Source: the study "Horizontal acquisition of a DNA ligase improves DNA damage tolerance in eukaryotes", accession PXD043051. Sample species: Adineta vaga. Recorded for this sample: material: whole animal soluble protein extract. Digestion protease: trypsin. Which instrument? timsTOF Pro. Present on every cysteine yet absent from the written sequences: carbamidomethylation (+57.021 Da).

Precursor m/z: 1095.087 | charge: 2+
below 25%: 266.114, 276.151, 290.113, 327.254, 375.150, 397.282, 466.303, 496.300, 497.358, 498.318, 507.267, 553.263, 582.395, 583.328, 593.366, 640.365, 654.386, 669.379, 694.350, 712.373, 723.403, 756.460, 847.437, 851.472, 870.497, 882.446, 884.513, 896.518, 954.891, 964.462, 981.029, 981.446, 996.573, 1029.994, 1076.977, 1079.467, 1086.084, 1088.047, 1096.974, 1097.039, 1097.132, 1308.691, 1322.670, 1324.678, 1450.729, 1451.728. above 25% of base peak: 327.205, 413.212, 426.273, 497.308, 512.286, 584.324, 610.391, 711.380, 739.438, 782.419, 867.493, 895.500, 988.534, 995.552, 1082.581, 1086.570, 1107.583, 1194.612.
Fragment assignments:
m/z 276.151: y2
m/z 413.212: y3
m/z 512.286: y4
m/z 583.328: y5
m/z 711.380: y6
m/z 782.419: y7
m/z 895.500: y8
m/z 1107.583: y10
m/z 1194.612: y11
m/z 1322.670: y12
m/z 1450.729: y13
m/z 882.446: y16^2
m/z 988.534: y18^2
m/z 327.205: b3
m/z 426.273: b4
m/z 497.308: b5
m/z 610.391: b6
m/z 739.438: b7
m/z 867.493: b8
m/z 995.552: b9
m/z 1082.581: b10
m/z 694.350: y6-NH3
m/z 593.366: b6-NH3
m/z 582.395: a6
m/z 1086.084: precursor-H2O^2
m/z 1086.570: precursor-NH3^2
m/z 397.282: int LVAI
m/z 1451.728: y13 M+1
Candidate: NVLVAIEQQSPDIAQAVHEK (prob. 50%); or NVLVALEQQSPDIAQAVHEK (prob. 50%)
Measured neutral mass: 2188.159 Da